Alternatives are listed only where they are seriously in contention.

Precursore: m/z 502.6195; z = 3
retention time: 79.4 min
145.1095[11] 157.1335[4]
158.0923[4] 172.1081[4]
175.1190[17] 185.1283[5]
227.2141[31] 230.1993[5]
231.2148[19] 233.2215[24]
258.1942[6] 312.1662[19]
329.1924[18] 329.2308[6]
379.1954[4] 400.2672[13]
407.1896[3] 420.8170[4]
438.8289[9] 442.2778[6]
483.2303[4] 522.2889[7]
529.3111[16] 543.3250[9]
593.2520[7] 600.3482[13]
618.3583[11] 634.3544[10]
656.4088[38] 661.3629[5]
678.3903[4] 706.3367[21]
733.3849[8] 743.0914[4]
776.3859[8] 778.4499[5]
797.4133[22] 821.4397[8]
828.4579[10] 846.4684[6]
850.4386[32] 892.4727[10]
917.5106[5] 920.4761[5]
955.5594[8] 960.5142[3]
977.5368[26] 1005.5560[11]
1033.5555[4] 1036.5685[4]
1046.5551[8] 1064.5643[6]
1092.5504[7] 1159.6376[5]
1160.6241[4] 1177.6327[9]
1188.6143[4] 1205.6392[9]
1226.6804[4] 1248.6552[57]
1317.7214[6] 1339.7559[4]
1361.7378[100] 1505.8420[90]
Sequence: [+144.1021]-LAAEALDITLPGR with a sodium ion in place of a proton (+21.982 Da); the site is not settled (high)
Measured neutral mass: 1504.837 Da
Fragment matches: tag ion 145.11, y1-NH3 158.09, y1 175.12, a1 230.20, b1 258.19, y3-NH3 312.17, y3 329.19, b2 329.23, b3 400.27, y4 442.28, b4 529.31, y5 543.33, b5 600.35, y6 656.41, y7-NH3 776.39, b7 850.44, y9-NH3 960.51, y9 977.54, b9-H2O 1046.56, b9 1064.56, b10-H2O 1159.64, y12 1248.66, precursor 1505.84

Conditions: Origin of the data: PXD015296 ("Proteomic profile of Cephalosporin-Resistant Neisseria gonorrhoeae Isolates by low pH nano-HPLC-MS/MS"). Derived from Neisseria gonorrhoeae. The study compares the whole-cell proteomes of three extended-spectrum cephalosporin-resistant Neisseria gonorrhoeae clinical isolates with the susceptible reference strain ATCC 49226 to explore resistance mechanisms. All four strains were labelled with iTRAQ 4plex, mixed, and fractionated by high-pH reversed-phase chromatography before low-pH nano-LC-MS/MS. The sample: material: cells; medium: GC agar; time: 20 h growth; extract: whole-cell lysate, tryptic peptides; itraq channels: reference strain ATCC 49226 (114) and three cephalosporin-resistant clinical isolates (115, 116, 117). Protease for the digest: trypsin. Tandem mass spectra were obtained on Q Exactive.